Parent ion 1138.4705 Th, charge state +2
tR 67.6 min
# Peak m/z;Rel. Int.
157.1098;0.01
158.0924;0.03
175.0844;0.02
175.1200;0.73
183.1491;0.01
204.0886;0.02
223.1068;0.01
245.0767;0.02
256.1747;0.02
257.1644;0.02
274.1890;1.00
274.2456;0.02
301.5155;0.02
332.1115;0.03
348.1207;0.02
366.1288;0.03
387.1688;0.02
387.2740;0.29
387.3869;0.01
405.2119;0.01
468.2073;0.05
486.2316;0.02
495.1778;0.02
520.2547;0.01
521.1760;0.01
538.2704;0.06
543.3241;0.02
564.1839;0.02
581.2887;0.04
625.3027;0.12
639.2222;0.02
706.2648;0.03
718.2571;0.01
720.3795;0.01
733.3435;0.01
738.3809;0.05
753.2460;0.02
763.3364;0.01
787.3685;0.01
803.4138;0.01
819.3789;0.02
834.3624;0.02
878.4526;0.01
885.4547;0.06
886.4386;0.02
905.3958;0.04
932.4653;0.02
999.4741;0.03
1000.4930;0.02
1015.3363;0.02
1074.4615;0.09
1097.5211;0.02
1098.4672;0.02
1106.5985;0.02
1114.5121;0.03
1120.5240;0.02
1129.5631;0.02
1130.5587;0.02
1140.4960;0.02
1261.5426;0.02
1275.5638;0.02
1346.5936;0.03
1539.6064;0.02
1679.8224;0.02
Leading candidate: YSDESGNM(ox)DFDNFISC(triox)LVR
Estimated probability: 90%
Other contenders: none
Modified residues: oxidation on M8 and trioxidation on C16; Elemental formula: C94H138N24O38S2; Calculated monoisotopic mass: 2274.9045 Da; Share of listed intensity explained: 75%; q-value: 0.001; Protein: Calpain small subunit 1 (CAPNS1, P04632); Taxon: Homo sapiens; Order taken from the database: Y1-D3, S5-G6, N7-D9
Fragment annotation: 175.12 is y1, 274.19 is y2, 387.27 is y3, 538.27 is y4, 625.30 is y5, 738.38 is y6, 885.45 is y7, 999.47 is y8, 1114.51 is y9, 366.13 is b3, 495.18 is b4, 639.22 is b6, 1015.34 is b9, 157.11 is y1-18, 158.09 is y1-17, 257.16 is y2-17, 520.25 is y4-18, 720.38 is y6-18, 1097.52 is y9-17, 348.12 is b3-18, 564.18 is b5-18, 223.11 is a2, 245.08 is int(DE), 332.11 is int(SDE)

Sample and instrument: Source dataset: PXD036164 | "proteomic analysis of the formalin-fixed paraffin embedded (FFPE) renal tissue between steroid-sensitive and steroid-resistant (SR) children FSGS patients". Species of origin: Homo sapiens. The sample: material: kidney biopsy, formalin-fixed paraffin-embedded; clinical group: focal segmental glomerulosclerosis (children). The enzyme used for digestion was trypsin. These are HCD spectra acquired on Q Exactive HF.